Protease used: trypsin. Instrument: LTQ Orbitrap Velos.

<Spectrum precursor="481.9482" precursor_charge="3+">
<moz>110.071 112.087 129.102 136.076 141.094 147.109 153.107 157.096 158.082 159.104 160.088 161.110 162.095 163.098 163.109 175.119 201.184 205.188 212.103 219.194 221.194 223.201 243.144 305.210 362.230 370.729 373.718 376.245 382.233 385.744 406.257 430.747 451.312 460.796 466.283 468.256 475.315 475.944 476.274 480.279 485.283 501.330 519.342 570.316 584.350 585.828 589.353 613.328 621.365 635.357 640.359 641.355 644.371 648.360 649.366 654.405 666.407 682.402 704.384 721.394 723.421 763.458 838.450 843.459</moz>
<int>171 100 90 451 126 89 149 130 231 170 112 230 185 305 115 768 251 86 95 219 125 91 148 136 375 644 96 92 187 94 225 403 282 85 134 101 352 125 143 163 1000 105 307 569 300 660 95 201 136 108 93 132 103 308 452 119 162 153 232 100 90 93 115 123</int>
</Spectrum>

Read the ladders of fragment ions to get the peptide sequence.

Given a precursor m/z of 481.9482 and a charge of 3+, the neutral mass equals 1442.823 Da.

y series, C-terminal residue first, counted from water plus a proton (19.018):
y1 175.119: +156.101 = R
y 485.283: +310.164 = a gap, not read here
y 584.350: +99.067 = V
The gap from the last y ion to the whole peptide (MH+) is 859.48, which corresponds to a gap, not read here

Start at 1.007 (a proton) and follow the b series from the N-terminus:
b1 362.230: +361.223 = G with the terminal +304.21
b2 475.315: +113.085 = L/I
b3 589.353: +114.038 = N
b4 704.384: +115.031 = D

Joining the ladders at b 704.384 and y 584.350: 156.10 = R

From these steps alone: [+304.2054]-GLNDRV{310.164}R. Mass does not tell L from I, so L stands for either.

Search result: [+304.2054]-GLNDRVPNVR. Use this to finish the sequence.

PNV weighs 310.164, for the gap of 310.164.
Total: 1442.826 Da calculated, 1442.823 Da from the precursor.

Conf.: confident
Marked peaks:
112.087: imm. R-NH3
175.119: y1
212.103: int PN
243.144: y4^2
305.210: cleaved tag
362.230: b1
370.729: y6^2
430.747: b5^2
468.256: y4-NH3
475.315: b2
475.944: precursor-H2O^3
476.274: precursor-NH3^3
480.279: b6^2
485.283: y4
584.350: y5
585.828: b8^2
589.353: b3
635.357: b9^2
704.384: b4
723.421: y6-NH3
838.450: y7-NH3
843.459: b5-NH3